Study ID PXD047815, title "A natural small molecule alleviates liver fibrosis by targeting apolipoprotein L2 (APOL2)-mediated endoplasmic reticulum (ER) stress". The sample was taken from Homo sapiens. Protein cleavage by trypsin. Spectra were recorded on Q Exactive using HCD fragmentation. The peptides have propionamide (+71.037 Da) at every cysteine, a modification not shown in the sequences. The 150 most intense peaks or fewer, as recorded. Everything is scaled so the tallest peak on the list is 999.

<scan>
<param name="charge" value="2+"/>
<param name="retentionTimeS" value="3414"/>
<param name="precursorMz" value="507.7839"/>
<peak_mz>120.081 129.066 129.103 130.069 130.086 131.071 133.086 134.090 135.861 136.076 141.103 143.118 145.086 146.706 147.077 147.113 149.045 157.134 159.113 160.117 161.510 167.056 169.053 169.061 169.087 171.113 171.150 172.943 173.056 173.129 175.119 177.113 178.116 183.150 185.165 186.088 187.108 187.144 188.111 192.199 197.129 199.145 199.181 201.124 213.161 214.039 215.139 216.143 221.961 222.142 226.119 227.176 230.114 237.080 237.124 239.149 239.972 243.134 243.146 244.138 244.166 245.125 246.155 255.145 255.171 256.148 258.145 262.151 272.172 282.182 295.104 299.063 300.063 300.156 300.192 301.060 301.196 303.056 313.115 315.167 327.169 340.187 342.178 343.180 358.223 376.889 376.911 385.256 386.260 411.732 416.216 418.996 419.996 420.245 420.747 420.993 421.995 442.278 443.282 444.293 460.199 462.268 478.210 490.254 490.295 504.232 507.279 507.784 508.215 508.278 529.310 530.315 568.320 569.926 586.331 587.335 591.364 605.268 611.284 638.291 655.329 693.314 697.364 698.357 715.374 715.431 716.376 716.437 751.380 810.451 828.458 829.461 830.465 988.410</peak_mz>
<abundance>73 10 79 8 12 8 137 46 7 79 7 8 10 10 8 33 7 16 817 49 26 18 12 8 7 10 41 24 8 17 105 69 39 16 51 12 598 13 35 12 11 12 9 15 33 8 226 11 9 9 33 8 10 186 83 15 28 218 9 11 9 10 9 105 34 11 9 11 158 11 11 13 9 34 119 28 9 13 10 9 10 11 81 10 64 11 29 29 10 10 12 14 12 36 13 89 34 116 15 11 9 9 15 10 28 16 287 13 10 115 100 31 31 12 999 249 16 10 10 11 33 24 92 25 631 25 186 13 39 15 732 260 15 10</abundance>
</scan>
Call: SVLEGSGLPR (99%)
Elemental formula: C43H75N13O15
Precursor error: +2.6 ppm
Explained intensity: 70%
Bonds covered: 8 of 9
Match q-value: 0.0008
Taxon: Homo sapiens
Fragment matches:
143.118 int(GL-CO)
159.113 a2
160.117 a2 isotope
171.113 int(GL)
175.119 y1
185.165 int(VL-CO)
187.108 b2
188.111 b2 isotope
213.161 int(VL)
215.139 int(LE-CO)
216.143 int(LE-CO) isotope
243.134 int(LE)
244.138 int(LE) isotope
255.145 y2-NH3
256.148 y2-NH3 isotope
258.145 int(SGL)
272.172 y2
282.182 b3-H2O
300.156 int(LEG)
300.192 b3
301.196 b3 isotope
315.167 int(GSGL)
385.256 y3
386.260 y3 isotope
442.278 y4
443.282 y4 isotope
507.784 p^2
529.310 y5
530.315 y5 isotope
568.320 y6-H2O
586.331 y6
587.335 y6 isotope
697.364 y7-H2O
715.374 y7
716.376 y7 isotope
810.451 y8-H2O
828.458 y8
829.461 y8 isotope
830.465 y8 2nd isotope